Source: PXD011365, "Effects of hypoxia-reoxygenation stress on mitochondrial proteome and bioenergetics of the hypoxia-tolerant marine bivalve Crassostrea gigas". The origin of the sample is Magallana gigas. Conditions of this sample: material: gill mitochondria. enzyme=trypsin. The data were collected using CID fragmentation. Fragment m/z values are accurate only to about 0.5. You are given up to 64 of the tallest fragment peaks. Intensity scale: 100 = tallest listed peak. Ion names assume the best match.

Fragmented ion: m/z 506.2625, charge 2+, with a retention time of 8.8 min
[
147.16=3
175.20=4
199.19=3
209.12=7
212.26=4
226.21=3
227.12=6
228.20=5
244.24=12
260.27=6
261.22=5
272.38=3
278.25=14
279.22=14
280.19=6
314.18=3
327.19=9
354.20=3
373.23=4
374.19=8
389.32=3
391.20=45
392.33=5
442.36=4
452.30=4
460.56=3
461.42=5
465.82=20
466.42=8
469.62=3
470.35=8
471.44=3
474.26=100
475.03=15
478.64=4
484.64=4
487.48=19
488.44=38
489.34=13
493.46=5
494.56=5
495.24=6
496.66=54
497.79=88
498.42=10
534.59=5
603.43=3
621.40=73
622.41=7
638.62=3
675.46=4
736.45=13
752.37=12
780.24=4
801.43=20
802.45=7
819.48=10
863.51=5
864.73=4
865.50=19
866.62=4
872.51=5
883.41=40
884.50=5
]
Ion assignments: 147.16 [y1], 260.27 [y2], 621.40 [y5], 736.45 [y6], 883.41 [y7], 391.20 [b3], 488.44 [b4], 752.37 [b6], 865.50 [b7], 603.43 [y5-H2O], 373.23 [b3-H2O], 374.19 [b3-NH3], 392.33 [b3 isotope], 489.34 [b4 isotope], 622.41 [y5 isotope], 866.62 [b7 isotope], 884.50 [y7 isotope]
Putative peptide: KM[+15.9949]DPTYIK
ID confidence: 98%
Modified residues: oxidation on M2
Chemical formula: C45H74N10O14S
Calculated monoisotopic mass: 1010.5107 Da
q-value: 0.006
Precursor neutral mass: 1010.510 Da
Order not shown by the fragments: T5-Y6